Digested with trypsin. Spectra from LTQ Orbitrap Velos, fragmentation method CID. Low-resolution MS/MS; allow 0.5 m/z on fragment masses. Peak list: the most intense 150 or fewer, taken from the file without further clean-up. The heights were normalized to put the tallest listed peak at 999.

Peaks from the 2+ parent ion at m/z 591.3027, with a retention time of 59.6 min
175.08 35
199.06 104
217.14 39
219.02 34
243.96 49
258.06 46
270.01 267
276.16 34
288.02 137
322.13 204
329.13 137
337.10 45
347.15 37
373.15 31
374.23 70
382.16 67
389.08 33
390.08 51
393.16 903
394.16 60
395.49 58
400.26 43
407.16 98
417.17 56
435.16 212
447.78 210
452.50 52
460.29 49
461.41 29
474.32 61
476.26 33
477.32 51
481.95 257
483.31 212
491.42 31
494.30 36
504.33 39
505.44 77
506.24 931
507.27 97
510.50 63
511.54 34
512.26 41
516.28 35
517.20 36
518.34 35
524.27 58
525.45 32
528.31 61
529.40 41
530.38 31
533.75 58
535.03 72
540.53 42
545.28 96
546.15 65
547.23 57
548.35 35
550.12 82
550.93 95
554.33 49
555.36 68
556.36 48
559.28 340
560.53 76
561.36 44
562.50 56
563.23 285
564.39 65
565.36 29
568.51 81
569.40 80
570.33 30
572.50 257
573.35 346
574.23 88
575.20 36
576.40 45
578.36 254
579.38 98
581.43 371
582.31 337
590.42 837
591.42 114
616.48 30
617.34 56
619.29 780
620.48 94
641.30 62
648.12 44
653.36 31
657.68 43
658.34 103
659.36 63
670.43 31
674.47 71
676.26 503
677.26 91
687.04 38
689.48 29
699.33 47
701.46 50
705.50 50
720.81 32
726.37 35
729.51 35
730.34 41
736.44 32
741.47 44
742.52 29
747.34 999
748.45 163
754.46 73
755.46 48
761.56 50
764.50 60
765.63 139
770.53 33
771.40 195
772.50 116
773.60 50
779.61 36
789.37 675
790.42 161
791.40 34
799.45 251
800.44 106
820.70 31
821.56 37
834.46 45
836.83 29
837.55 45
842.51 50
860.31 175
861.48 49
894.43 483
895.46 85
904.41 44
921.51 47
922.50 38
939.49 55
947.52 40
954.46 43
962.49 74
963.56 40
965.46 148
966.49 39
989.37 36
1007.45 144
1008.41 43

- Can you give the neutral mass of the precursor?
  Neutral mass = 2 × (m/z − 1.00728) = 1180.591 Da.

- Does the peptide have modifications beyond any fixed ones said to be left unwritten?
  Yes, record oxidation on M9.

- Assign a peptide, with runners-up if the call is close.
  DTAFQILAM(ox)R
Conf.: 0.99

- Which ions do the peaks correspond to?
  747.34 y6, 506.24 y4, 393.16 y3, 619.29 y5, 789.37 b7, 676.26 b6, 894.43 y7, 563.23 b5, 270.01 b3-H2O, 483.31 y8++, 435.16 b4, 447.78 y7++, 322.13 y2, 771.40 b7-H2O, 860.31 b8, 748.45 y6 isotope, 790.42 b7 isotope, 965.46 y8, 1007.45 b9, 288.02 b3, 772.50 b7-H2O isotope, 199.06 b2-H2O, 658.34 b6-H2O, 407.16 a4, 507.27 y4 isotope, 545.28 b5-H2O, 620.48 y5 isotope, 677.26 b6 isotope, 895.46 y7 isotope, 564.39 b5 isotope, 394.16 y3 isotope, 417.17 b4-H2O, 861.48 b8 isotope, 1008.41 b9 isotope, 730.34 y6-NH3, 966.49 y8 isotope, 217.14 b2, 175.08 y1

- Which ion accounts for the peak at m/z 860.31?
  Peak m/z 860.31 -> b8: the first 8 residues (DTAFQILA), charge 1+.

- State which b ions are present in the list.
  b2, b3, b4, b5, b6, b7, b8 and b9.